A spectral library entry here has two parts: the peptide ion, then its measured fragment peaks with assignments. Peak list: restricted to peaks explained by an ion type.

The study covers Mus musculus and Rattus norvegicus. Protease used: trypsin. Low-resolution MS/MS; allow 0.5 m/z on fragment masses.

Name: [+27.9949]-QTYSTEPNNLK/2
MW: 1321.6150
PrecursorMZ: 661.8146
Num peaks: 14
240.07 7 b2-H2O
258.16 9 b2
403.15 15 b3-H2O
421.20 13 b3
508.15 13 b4
585.37 100 y5
586.44 7 y5 13C
591.26 14 b5-H2O
714.41 24 y6
720.31 49 b6-H2O
815.50 19 y7
902.59 34 y8
1065.61 10 y9
1176.62 7 b10
Chance of being right: 0.85